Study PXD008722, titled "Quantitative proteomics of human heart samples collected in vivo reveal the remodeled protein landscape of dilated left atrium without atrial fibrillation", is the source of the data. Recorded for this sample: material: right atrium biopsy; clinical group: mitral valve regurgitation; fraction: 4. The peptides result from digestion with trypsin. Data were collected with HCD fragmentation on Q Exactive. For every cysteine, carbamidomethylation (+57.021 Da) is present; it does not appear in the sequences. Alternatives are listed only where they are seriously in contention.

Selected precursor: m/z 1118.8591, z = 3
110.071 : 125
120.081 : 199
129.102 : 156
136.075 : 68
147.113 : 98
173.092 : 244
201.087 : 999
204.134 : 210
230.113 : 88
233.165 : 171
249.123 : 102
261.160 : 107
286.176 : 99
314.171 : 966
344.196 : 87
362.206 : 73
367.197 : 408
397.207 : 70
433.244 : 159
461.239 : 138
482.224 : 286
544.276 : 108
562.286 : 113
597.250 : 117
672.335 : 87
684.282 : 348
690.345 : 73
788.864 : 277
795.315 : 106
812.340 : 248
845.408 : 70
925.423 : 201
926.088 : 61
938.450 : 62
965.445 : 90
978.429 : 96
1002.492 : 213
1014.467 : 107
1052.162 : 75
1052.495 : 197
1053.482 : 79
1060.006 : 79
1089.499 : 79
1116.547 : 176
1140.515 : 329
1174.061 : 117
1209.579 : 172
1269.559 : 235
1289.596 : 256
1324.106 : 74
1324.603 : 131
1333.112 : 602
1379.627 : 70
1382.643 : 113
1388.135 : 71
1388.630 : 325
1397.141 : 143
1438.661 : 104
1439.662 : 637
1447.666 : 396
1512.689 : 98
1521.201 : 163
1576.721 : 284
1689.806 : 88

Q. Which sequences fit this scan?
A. AELFTQSCADLDKWLHGLESQIQSDDYGK
Conf.: confident
Not ruled out: none found

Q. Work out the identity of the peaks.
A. b(2)+ (201.087) | b(3)+ (314.171) | y(13)+ (1439.662) | y(23)++ (1333.112) | y(3)+ (367.197) | y(25)++ (1447.666) | y(6)+ (684.282) | y(10)+ (1140.515) | y(24)-NH3++ (1388.630) | y(4)+ (482.224) | y(14)+ (1576.721) | y(14)++ (788.864) | y(22)++ (1289.596) | y(7)+ (812.340) | a(2)+ (173.092) | y(11)+ (1269.559) | y(17)++ (1002.492) | y(2)+ (204.134) | y(8)+ (925.423) | Imm-F (120.081) | y(27)+++ isotope (1052.495) | y(19)++ (1116.547) | y(21)++ (1209.579) | internal-LF-CO (233.165) | y(26)++ (1521.201) | a(4)+ (433.244) | y(1)-H2O+ (129.102) | y(24)++ (1397.141) | b(4)+ (461.239) | y(23)-NH3++ (1324.603) | Imm-H (110.071) | y(20)++ (1174.061) | y(5)+ (597.250) | b(5)+ (562.286) | y(12)+ (1382.643) | b(5)-H2O+ (544.276) | internal-LF (261.160) | y(26)+++ (1014.467) | y(7)-NH3+ (795.315) | y(25)-H2O++ (1438.661) | internal-FT (249.123) | a(3)+ (286.176) | y(1)+ (147.113) | y(26)-NH3++ (1512.689) | internal-TQ (230.113) | y(15)+ (1689.806) | internal-LFT-H2O (344.196) | b(6)-H2O+ (672.335) | y(18)++ (1060.006) | y(9)+ (1053.482) | y(27)+++ (1052.162) | y(23)-H2O++ (1324.106) | b(6)+ (690.345) | internal-LFT (362.206) | y(24)-H2O++ (1388.135) | y(15)++ (845.408) | Imm-Y (136.075) | y(16)++ (938.450)